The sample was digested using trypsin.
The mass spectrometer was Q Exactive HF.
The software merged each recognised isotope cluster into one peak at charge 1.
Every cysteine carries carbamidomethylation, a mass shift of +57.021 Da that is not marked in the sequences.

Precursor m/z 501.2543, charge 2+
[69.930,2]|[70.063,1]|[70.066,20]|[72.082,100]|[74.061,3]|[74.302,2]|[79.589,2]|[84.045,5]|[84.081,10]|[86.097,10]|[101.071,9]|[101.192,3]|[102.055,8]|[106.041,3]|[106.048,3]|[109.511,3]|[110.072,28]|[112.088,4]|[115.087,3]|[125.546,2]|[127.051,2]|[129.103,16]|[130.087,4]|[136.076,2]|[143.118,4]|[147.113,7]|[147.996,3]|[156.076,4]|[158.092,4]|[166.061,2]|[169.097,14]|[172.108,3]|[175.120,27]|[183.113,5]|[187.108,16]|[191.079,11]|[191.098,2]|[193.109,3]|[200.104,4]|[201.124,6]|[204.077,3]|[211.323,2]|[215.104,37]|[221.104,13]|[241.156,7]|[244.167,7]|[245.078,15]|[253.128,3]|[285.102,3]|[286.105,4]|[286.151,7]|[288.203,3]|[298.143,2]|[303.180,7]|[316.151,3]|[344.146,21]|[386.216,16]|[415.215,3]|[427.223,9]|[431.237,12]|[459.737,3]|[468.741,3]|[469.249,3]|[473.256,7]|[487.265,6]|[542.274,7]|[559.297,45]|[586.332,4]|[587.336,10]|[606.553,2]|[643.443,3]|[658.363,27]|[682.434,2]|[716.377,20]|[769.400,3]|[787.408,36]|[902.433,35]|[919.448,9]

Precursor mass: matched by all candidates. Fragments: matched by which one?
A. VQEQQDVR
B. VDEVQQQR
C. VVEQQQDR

B
The b and y ions that match come to 2 for A, 9 for B and 2 for C.

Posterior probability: 0.99
Fragment assignments: imm V (72.082); imm E-H2O (84.045); imm Q (101.071); imm E (102.055); imm R-NH3 (112.088); y1-NH3 (158.092); y1 (175.120); a2 (187.108); b2 (215.104); int. DE (245.078); y2-NH3 (286.151); y2 (303.180); a3 (316.151); b3 (344.146); y3 (431.237); y4-NH3 (542.274); y4 (559.297); y5 (658.363); y6-H2O (769.400); y6 (787.408); y7 (902.433)